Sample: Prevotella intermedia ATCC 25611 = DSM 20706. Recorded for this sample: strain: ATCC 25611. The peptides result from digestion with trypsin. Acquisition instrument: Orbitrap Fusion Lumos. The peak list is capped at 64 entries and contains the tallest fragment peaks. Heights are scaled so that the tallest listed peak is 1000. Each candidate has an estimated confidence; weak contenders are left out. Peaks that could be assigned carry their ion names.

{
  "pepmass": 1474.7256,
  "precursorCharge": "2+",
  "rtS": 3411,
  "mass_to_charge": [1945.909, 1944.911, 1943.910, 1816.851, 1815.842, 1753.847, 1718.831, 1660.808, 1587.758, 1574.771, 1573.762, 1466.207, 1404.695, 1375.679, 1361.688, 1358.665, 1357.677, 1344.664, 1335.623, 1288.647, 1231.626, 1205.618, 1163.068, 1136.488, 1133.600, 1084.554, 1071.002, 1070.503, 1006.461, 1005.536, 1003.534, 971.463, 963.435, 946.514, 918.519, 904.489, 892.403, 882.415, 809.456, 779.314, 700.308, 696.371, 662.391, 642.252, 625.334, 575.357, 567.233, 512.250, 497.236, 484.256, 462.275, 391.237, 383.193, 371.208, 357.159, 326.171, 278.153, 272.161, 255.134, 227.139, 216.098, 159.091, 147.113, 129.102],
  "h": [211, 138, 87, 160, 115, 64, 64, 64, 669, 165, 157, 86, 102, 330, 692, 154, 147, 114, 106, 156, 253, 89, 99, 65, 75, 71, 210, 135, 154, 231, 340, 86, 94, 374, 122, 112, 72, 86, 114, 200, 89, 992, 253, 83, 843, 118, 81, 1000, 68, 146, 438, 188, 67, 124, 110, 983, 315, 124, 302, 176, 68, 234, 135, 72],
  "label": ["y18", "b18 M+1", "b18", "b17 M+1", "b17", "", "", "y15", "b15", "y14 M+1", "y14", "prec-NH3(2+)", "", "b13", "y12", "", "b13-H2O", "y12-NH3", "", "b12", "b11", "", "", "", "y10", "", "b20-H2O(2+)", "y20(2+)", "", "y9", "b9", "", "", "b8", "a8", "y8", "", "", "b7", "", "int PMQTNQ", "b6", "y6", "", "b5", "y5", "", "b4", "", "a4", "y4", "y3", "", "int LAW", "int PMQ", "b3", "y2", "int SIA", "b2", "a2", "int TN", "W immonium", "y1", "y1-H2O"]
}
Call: [Delta:H(2)C(2)]-DLAWIALHGPMGSPDPMQTNQSIAIMK
Confidence: good
Mass error: -0.9 ppm | Matched intensity: 87% | Bonds covered: 21 of 26 | Measured neutral mass: 2947.437 Da | Residues whose order the peaks leave open: D1-L2, P10-M11, P14-D15, P16-M17, N20-Q21